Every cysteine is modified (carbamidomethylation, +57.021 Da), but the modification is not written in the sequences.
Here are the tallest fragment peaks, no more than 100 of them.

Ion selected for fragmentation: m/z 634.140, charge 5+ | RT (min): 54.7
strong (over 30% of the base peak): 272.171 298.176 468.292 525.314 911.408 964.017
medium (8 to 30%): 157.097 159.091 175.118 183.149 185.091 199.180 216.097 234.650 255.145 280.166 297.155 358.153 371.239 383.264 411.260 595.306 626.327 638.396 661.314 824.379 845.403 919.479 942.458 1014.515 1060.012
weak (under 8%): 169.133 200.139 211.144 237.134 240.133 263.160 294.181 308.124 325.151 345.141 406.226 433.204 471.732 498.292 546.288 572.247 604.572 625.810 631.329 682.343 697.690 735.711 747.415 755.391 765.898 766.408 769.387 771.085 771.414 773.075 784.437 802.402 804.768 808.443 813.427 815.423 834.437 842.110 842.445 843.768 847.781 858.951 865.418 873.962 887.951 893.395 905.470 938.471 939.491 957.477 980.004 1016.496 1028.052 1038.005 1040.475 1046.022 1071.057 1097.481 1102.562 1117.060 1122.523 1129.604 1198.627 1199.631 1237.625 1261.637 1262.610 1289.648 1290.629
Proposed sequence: SPLLSQETAGQKPLSVHRPPTSGCLGPVPR [almost certain]
Mods: only the fixed ones | Explained intensity: 55% | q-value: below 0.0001 | Source protein: Tetraspanin-10 (TSPAN10, Q9H1Z9) | Location: 7-36
Explained peaks: 157.097 is a2, 175.118 is y1, 183.149 is PL-CO internal, 185.091 is b2, 211.144 is PL internal, 216.097 is SQ internal, 234.650 is y4^2, 237.134 is VH internal, 255.145 is y2-NH3, 263.160 is y5^2, 272.171 is y2, 280.166 is b3-H2O, 294.181 is PVP internal, 298.176 is b3, 345.141 is SQE internal, 371.239 is y3, 383.264 is a4, 411.260 is b4, 468.292 is y4, 498.292 is b5, 525.314 is y5, 638.396 is y6, 755.391 is b7, 765.898 is y14^2, 771.085 is y22^3, 771.414 is b22^3, 804.768 is y23^3, 843.768 is b24^3, 847.781 is y24^3, 858.951 is y16^2, 919.479 is y26^3, 964.017 is y18^2, 1237.625 is y12
Probably co-isolated: NGWSYDIEER (2+), giving 358.153 is b3, 433.204 is y3, 546.288 is y4, 661.314 is y5, 824.379 is y6, 911.408 is y7, 1097.481 is y8

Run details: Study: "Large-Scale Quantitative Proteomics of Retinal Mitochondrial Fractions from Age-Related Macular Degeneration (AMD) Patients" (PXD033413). The sample was prepared from Homo sapiens. Recorded for this sample: material: retinal pigment epithelium, organelle-enriched fraction; clinical group: no AMD (Minnesota Grading System stage 1). Digest: trypsin. Spectra from Orbitrap Fusion Lumos.